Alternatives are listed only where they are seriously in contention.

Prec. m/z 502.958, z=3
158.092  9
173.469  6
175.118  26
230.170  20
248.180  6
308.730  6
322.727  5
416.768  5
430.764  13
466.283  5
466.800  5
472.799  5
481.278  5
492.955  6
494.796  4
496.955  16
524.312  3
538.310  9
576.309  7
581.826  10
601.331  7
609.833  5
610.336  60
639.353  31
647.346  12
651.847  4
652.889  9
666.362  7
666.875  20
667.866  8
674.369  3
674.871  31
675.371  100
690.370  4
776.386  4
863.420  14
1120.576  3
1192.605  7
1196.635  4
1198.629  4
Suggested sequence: (tmt)-K(tmt)SE(cam)AGSSGIR, tentative
Identified fragments: b8^2+ (610.336), y1 (175.118), b9^2+ (666.875), whole tag (230.170), precursor-H2O^3+ (496.955), b3^2+ (430.764), y7 (647.346), b7^2+ (581.826), y1-NH3 (158.092), b6^2+ (538.310), b8-H2O^2+ (601.331), y6 (576.309), b4^2+ (466.283), b5^2+ (494.796)

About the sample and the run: The sample material stems from Thermochaetoides thermophila. The sample was digested using trypsin. Fragmentation was carried out by HCD, with Q Exactive Plus as the instrument.